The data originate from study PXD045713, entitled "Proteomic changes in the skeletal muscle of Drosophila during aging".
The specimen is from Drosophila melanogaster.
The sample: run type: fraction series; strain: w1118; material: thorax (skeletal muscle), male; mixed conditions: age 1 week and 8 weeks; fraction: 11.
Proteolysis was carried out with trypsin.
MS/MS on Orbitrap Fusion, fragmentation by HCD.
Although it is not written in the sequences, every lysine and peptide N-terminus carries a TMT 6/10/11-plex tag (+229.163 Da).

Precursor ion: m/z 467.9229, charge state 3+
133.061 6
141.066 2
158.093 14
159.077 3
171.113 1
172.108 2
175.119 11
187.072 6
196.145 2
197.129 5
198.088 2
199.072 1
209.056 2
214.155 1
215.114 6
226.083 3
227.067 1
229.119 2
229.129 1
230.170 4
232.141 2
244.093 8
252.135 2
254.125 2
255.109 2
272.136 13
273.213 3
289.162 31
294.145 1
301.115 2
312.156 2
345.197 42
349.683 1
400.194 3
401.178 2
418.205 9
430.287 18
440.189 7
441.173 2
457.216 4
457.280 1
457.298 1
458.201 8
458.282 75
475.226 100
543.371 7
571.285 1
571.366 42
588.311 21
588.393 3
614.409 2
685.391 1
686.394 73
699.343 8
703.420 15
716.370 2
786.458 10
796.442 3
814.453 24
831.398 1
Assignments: {"y1": 175.119, "y2": 232.141, "y3": 289.162, "y4": 418.205, "y5": 475.226, "y6": 588.311, "y7": 716.370, "y8": 831.398, "b1": 345.197, "b2": 458.282, "b3": 571.366, "b4": 686.394, "b5": 814.453, "y1-17": 158.093, "y2-17": 215.114, "y3-17": 272.136, "y4-18": 400.194, "y4-17": 401.178, "y5-18": 457.216, "y5-17": 458.201, "y6-17": 571.285, "y7-17": 699.343, "y7-18^2": 349.683, "b5-18": 796.442, "a2": 430.287, "a3": 543.371, "a5": 786.458, "int GE-28": 159.077, "int IG": 171.113, "int GE": 187.072, "int LD": 229.119, "int DQ": 244.093, "int GEGG": 301.115, "cleaved tag": 230.170}
Proposed peptides:
* DLLDQIGEGGR (99%)
Modified residues: only the fixed ones
Calculated mass: 1400.7462 Da
Mass error: +0.4 ppm
Share of listed intensity explained: 88%
Measured neutral mass: 1400.747 Da